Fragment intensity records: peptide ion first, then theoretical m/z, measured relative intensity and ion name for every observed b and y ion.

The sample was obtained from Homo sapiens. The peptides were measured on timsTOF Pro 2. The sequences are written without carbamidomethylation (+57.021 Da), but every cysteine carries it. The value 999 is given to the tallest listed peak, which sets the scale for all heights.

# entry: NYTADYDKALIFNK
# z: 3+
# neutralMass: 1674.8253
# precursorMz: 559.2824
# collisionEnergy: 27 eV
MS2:
#1 408.224 : 439 "y3"
#2 521.308 : 429 "y4"
#3 556.311 : 565 "y9^2+"
#4 578.269 : 999 "b10^2+"
#5 634.392 : 518 "y5"
#6 634.812 : 696 "b11^2+"
#7 708.346 : 842 "b12^2+"
#8 765.367 : 586 "b13^2+"

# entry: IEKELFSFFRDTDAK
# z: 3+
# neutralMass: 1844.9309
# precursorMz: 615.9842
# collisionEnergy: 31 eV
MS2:
#1 218.150 : 782 "y2"
#2 243.134 : 534 "b2"
#3 371.229 : 550 "b3"
#4 500.271 : 301 "b4"
#5 613.356 : 421 "b5"
#6 673.841 : 397 "y11^2+"
#7 706.864 : 550 "b11^2+"
#8 738.362 : 445 "y12^2+"
#9 757.388 : 225 "b12^2+"
#10 802.409 : 999 "y13^2+"
#11 814.901 : 281 "b13^2+"
#12 847.456 : 217 "b7"
#13 850.420 : 481 "b14^2+"
#14 852.421 : 116 "y7"
#15 866.931 : 433 "y14^2+"
#16 994.524 : 144 "b8"
#17 1346.674 : 349 "y11"

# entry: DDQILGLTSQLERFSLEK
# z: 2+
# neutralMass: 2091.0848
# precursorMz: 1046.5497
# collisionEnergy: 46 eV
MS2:
#1 359.120 : 49 "b3"
#2 389.239 : 198 "y3"
#3 642.309 : 406 "b6"
#4 755.393 : 527 "b7"
#5 779.441 : 412 "y6"
#6 1071.532 : 999 "b10"
#7 1149.626 : 390 "y9"
#8 1337.706 : 302 "y11"
#9 1450.790 : 296 "y12"
#10 1507.812 : 313 "y13"

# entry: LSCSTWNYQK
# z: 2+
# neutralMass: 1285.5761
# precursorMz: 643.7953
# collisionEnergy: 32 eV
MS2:
#1 438.235 : 500 "y3"
#2 552.278 : 826 "y4"
#3 738.357 : 481 "y5"
#4 839.405 : 263 "y6"
#5 849.356 : 636 "b7"
#6 926.437 : 191 "y7"
#7 1012.419 : 82 "b8"
#8 1086.467 : 599 "y8"
#9 1140.478 : 999 "b9"
#10 1173.499 : 254 "y9"

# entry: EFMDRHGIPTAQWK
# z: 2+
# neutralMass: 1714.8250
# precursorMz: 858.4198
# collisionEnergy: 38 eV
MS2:
#1 333.192 : 999 "y2"
#2 730.388 : 663 "y6"
#3 816.346 : 109 "b6"
#4 873.367 : 563 "b7"
#5 900.494 : 708 "y8"
#6 986.451 : 572 "b8"
#7 1037.553 : 436 "y9"
#8 1308.681 : 418 "y11"

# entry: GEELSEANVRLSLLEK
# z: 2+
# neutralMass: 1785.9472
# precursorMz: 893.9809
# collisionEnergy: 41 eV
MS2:
#1 389.239 : 601 "y3"
#2 502.324 : 966 "y4"
#3 516.230 : 609 "b5"
#4 645.273 : 845 "b6"
#5 716.310 : 999 "b7"
#6 830.353 : 187 "b8"
#7 858.541 : 512 "y7"
#8 1071.652 : 414 "y9"
#9 1285.638 : 252 "b12"
#10 1358.764 : 260 "y12"
#11 1398.722 : 73 "b13"

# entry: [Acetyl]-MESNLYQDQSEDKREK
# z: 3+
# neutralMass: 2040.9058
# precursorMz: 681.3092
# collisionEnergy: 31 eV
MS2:
#1 280.679 : 976 "y4^2+"
#2 303.101 : 818 "b2"
#3 390.133 : 669 "b3"
#4 504.176 : 511 "b4"
#5 560.352 : 559 "y4"
#6 567.773 : 967 "y9^2+"
#7 617.260 : 535 "b5"
#8 631.802 : 739 "y10^2+"
#9 713.334 : 873 "y11^2+"
#10 769.876 : 763 "y12^2+"
#11 826.897 : 779 "y13^2+"
#12 870.413 : 897 "y14^2+"
#13 934.935 : 669 "y15^2+"
#14 1019.512 : 330 "y8"
#15 1134.539 : 999 "y9"

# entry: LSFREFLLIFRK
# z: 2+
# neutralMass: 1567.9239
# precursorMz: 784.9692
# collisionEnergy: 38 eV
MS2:
#1 450.282 : 598 "y3"
#2 504.293 : 794 "b4"
#3 563.366 : 654 "y4"
#4 676.450 : 794 "y5"
#5 789.535 : 971 "y6"
#6 893.488 : 999 "b7"
#7 936.603 : 532 "y7"
#8 1006.572 : 784 "b8"
#9 1065.646 : 327 "y8"
#10 1119.656 : 654 "b9"